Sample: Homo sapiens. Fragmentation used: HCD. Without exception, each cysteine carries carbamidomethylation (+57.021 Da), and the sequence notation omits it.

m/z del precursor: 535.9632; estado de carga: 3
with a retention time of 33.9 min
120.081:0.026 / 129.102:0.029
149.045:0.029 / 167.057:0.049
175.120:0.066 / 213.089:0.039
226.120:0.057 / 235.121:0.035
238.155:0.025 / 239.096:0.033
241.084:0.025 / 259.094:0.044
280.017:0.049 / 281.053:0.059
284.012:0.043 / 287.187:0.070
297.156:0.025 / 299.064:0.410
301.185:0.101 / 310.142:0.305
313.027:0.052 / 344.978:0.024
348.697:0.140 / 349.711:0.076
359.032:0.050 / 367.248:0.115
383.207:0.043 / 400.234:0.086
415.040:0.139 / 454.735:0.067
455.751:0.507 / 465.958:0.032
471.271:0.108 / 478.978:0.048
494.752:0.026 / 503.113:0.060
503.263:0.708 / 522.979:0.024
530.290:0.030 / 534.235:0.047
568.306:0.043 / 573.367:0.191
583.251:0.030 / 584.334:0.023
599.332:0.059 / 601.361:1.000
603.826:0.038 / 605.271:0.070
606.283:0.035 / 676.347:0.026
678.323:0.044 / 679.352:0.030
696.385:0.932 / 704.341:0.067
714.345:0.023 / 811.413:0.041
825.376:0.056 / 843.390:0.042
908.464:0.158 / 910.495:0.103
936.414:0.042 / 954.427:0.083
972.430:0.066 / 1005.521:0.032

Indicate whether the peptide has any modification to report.
No.

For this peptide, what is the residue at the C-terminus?
R = arginine.

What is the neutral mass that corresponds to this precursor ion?
1604.868 Da = 3 × (m/z − 1.00728).

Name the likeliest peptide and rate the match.
PLRPHPPDPQAPQR (prob. 99%)

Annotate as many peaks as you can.
175.120 is y1, 213.089 is int. PD, 226.120 is int. PQ, 235.121 is int. PH, 297.156 is int. PQA, 301.185 is b5++, 310.142 is int. PPD, 348.697 is y6++, 349.711 is b6++, 367.248 is b3, 383.207 is y3-NH3, 400.234 is y3, 454.735 is y8++, 455.751 is b8++, 471.271 is y4, 494.752 is y9-NH3++, 503.263 is y9++, 530.290 is parent-NH3+++, 568.306 is b10++, 573.367 is a5, 584.334 is b5-NH3, 599.332 is y5, 601.361 is b5, 603.826 is b11++, 679.352 is y6-NH3, 696.385 is y6, 811.413 is y7, 908.464 is y8, 910.495 is b8, 1005.521 is y9

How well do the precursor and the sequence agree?
Calculated m/z: 535.9585; error: +8.8 ppm.